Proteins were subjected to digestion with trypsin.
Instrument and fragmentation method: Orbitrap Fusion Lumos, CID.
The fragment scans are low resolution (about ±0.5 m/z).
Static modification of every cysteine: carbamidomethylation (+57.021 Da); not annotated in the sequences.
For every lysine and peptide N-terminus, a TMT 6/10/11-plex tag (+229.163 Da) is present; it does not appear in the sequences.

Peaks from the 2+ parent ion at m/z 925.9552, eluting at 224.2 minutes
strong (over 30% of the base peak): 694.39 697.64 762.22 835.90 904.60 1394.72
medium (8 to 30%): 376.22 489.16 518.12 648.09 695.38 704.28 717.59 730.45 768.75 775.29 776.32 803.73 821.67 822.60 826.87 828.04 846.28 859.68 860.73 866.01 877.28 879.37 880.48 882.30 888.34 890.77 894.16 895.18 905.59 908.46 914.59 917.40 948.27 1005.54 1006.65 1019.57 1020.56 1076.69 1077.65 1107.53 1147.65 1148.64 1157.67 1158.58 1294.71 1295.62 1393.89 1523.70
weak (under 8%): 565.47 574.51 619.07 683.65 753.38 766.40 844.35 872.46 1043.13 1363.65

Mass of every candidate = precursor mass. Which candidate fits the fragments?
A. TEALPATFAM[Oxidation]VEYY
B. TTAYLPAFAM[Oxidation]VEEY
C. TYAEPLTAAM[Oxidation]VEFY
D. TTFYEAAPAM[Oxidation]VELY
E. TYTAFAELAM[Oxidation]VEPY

C: TYAEPLTAAM[Oxidation]VEFY. The b and y ions that match come to 0 for A, 1 for B, 12 for C, 0 for D and 0 for E.

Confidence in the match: very strong, 99%
Fragment annotation:
565.47  b3
694.39  b4
695.38  b4 13C
704.28  y5
775.29  y6
846.28  y7
904.60  b6
905.59  b6 13C
1005.54  b7
1076.69  b8
1147.65  b9
1148.64  b9 13C
1157.67  y10
1294.71  b10